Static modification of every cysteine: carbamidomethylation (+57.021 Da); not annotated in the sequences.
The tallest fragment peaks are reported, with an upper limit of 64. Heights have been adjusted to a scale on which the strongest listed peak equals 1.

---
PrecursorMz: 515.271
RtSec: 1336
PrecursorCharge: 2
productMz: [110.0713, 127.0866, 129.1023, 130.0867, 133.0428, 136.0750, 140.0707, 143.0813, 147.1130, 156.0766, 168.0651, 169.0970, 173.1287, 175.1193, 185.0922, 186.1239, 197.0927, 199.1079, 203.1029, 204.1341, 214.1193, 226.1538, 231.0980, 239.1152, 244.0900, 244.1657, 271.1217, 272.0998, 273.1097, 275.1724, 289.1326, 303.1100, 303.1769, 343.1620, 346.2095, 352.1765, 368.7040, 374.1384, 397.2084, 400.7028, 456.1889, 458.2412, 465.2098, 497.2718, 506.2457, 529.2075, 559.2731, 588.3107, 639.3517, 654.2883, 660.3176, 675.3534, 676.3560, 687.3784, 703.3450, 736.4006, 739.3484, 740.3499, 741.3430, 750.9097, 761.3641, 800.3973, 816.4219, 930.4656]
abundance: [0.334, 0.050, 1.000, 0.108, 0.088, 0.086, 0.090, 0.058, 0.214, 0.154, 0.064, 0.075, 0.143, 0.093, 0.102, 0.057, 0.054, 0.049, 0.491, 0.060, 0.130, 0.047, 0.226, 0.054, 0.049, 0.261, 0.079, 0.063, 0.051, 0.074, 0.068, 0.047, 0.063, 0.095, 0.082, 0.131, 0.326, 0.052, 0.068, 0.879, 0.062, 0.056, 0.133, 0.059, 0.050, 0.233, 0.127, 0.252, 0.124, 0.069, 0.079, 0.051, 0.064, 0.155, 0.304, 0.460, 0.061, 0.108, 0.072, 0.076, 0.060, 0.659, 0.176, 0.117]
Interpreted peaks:
147.1130  y1 +K
204.1341  y2 +G
275.1724  y3 +A
346.2095  y4 +A
588.3107  y6 +NQ
687.3784  y7 +V
816.4219  y8 +E
930.4656  y9 +N
214.1193  b2 +VN
343.1620  b3 +E
129.1023  y1-H2O
130.0867  y1-NH3
197.0927  b2-NH3
186.1239  a2
Shortlist: {"VNEVNQAAGK": "near certain"}
Theoretical neutral mass: 1028.5251 Da; Backbone bonds with an ion: 8 of 9; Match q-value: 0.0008; Protein match: Spectrin alpha chain, non-erythrocytic 1 (sptan1, A0A8M9PQF2); Protein's organism: Danio rerio; Stretches of unproven order: N5-Q6

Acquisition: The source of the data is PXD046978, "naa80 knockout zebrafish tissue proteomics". Organism: Danio rerio. Recorded for this sample: material: gut; genotype: wild type. The protein sample was treated with trypsin for digestion. Fragment spectra were generated by HCD and measured on Orbitrap Exploris 480.